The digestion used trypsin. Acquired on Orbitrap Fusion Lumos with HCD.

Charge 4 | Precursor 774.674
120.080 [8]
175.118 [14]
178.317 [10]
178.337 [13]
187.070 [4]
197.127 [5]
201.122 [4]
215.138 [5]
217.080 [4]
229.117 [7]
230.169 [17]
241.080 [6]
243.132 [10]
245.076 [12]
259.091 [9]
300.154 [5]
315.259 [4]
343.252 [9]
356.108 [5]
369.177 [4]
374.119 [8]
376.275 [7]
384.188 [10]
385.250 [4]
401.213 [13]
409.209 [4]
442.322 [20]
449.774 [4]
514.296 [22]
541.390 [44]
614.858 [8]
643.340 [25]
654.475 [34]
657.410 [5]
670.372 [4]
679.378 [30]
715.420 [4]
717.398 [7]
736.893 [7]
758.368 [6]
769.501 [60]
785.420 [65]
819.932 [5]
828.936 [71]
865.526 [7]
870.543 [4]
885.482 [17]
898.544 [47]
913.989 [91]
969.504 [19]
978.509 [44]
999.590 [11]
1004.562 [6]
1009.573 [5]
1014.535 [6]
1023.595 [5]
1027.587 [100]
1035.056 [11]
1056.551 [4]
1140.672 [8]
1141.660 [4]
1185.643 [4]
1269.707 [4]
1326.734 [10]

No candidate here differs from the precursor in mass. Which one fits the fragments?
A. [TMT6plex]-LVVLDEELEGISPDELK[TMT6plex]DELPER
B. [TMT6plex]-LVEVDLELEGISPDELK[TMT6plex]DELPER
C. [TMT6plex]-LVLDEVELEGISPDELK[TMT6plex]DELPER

Answer: A
b and y ions matched to peaks: 24 for A, 21 for B and 21 for C.

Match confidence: 99%
Peak assignments: 175.118 = y1, 187.070 = internal-EG, 201.122 = internal-IS, 215.138 = internal-EL-28, 217.080 = internal-DE-28, 229.117 = internal-LD, 230.169 = cleaved tag, 241.080 = internal-EE-18, 243.132 = internal-EL, 245.076 = internal-DE, 259.091 = internal-EE, 300.154 = internal-LEG, 315.259 = a1, 343.252 = b1, 356.108 = internal-DEE-18, 374.119 = internal-DEE, 384.188 = y3-17, 401.213 = y3, 442.322 = b2, 514.296 = y4, 541.390 = b3, 614.858 = y8^2, 643.340 = y5, 654.475 = b4, 670.372 = y9-18^2, 679.378 = y9^2, 715.420 = internal-DELK[TMT6plex], 736.893 = y10^2, 758.368 = y6, 769.501 = b5, 785.420 = y11^2, 819.932 = y12-18^2, 828.936 = y12^2, 870.543 = a6, 885.482 = y13^2, 898.544 = b6, 913.989 = y14^2, 969.504 = y15-18^2, 978.509 = y15^2, 999.590 = a7, 1009.573 = b7-18, 1027.587 = b7, 1035.056 = y16^2, 1140.672 = b8, 1269.707 = b9, 1326.734 = b10